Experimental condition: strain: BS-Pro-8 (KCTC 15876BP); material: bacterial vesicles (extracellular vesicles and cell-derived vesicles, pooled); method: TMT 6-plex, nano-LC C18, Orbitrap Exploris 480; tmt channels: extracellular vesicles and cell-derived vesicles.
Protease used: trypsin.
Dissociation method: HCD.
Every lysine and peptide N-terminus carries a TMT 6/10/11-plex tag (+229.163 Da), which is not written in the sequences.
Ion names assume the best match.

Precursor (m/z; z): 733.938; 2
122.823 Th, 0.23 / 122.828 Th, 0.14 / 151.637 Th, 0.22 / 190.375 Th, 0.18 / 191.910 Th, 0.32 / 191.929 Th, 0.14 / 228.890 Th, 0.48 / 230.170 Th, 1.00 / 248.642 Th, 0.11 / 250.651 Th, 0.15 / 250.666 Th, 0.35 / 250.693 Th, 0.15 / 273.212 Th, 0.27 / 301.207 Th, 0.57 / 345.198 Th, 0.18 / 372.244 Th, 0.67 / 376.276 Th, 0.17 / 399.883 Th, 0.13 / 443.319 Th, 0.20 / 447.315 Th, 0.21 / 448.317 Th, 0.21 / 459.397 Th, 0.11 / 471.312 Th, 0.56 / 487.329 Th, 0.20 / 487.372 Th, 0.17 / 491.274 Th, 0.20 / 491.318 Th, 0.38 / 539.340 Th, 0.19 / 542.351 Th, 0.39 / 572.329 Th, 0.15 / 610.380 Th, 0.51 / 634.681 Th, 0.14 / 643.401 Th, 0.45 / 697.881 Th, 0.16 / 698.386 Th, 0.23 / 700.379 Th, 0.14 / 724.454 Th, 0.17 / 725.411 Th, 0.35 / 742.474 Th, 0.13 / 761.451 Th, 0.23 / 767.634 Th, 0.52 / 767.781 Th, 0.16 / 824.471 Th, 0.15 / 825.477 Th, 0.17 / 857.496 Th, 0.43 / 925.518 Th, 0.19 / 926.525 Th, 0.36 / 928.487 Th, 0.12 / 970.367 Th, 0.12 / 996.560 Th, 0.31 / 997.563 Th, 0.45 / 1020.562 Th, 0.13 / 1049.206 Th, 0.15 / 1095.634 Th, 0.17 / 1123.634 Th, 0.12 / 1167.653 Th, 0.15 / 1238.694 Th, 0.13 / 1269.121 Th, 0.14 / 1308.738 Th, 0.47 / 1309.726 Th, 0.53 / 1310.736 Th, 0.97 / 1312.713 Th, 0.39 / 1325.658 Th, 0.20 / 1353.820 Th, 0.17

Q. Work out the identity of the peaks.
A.
376.276	y1 +K
824.471	y5
925.518	y6 +T
996.560	y7 +A
471.312	b2 +LQ
542.351	b3 +A
643.401	b4 +T
443.319	a2
230.170	cleaved tag

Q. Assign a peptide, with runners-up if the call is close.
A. {"LQATYLDGK": 0.95}